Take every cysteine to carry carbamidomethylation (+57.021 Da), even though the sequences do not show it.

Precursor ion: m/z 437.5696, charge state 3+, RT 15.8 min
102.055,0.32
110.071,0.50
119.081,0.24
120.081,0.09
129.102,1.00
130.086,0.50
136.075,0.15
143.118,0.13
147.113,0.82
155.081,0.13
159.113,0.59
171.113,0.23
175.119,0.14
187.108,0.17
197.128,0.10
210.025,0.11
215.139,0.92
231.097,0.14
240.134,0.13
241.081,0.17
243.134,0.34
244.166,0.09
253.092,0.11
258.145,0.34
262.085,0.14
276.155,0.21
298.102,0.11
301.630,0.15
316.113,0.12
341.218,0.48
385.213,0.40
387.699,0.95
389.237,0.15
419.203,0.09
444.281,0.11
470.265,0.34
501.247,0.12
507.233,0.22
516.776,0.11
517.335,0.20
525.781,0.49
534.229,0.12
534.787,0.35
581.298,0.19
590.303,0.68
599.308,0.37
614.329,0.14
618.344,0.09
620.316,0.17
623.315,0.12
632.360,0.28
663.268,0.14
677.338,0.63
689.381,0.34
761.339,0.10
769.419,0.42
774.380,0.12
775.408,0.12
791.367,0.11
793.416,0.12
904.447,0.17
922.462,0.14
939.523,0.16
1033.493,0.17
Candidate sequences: {"LEEGLHDKLEK": 0.99}
Mods: none
Molecular formula: C57H95N15O20
Precursor mass error: -0.6 ppm
Matched intensity: 57%
Backbone bonds with an ion: 9 of 10
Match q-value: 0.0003
Protein match: MGC86518 protein (serpinf2.S, Q66IN0)
Location: 245-255
Species: Xenopus laevis
Stretches of unproven order: G4-L5
Matched peaks: 102.055 [immonium E], 110.071 [immonium H], 129.102 [y_1-H2O], 130.086 [y_1-NH3], 143.118 [int(GL-CO)], 147.113 [y_1], 171.113 [int(GL)], 215.139 [a_2], 243.134 [b_2], 253.092 [int(HD)], 258.145 [y_2-H2O], 276.155 [y_2], 298.102 [int(EEG-H2O)], 316.113 [int(EEG)], 385.213 [y_6²⁺], 389.237 [y_3], 470.265 [y_8²⁺], 517.335 [y_4], 525.781 [y_9-H2O²⁺], 534.787 [y_9²⁺], 590.303 [y_10-H2O²⁺], 599.308 [y_10²⁺], 632.360 [y_5], 769.419 [y_6], 904.447 [b_8-H2O], 922.462 [b_8], 939.523 [y_8]

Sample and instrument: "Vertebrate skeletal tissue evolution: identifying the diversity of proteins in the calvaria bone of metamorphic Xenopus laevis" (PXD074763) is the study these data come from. Material from Xenopus laevis was analysed. The sample: material: calvaria bone (frontoparietal); time: stage NF60 (metamorphic tadpole). enzyme=trypsin. Precursors were fragmented using HCD; instrument: Q Exactive HF-X.